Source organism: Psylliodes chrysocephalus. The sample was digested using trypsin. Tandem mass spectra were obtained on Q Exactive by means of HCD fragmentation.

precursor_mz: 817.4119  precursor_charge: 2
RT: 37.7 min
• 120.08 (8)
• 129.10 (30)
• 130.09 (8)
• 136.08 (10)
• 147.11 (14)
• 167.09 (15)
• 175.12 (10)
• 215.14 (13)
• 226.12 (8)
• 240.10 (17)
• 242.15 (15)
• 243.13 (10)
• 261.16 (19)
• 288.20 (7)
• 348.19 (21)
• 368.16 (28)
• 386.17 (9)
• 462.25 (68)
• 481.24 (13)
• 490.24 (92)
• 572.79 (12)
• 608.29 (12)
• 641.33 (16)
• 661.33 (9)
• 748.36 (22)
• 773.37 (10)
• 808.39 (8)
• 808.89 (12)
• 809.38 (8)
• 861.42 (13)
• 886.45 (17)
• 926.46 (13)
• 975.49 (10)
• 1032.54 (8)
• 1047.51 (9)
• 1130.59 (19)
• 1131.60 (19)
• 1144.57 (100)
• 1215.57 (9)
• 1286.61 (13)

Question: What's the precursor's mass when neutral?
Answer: Mass (neutral) 1632.809 Da, computed as (m/z − 1.00728) × 2.

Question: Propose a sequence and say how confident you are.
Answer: [Gln->pyro-Glu]-QALGHPWISGNAASNK, probability 98%

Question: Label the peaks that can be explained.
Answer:
y1-H2O	129.10
y1-NH3	130.09
y1	147.11
int. ALG	242.15
y2	261.16
y3	348.19
a5	462.25
b5	490.24
b11^2	572.79
b12^2	608.29
y12^2	641.33
y7	661.33
y8	748.36
b7	773.37
precursor-H2O^2	808.39
precursor-NH3^2	808.89
b8	886.45
y10	1047.51
b11	1144.57
b12	1215.57
b13	1286.61

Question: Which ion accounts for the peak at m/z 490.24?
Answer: The peak at m/z 490.24 belongs to b5, i.e. the first 5 residues (QALGH), charge 1+.

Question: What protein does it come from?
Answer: Calcium/calmodulin-dependent protein kinase type 1 (PSYICH_LOCUS4137, A0A9P0CP16), residues 275 to 290.

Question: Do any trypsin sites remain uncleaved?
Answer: No.

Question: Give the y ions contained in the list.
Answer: y1, y2, y3, y7, y8, y10 and y12.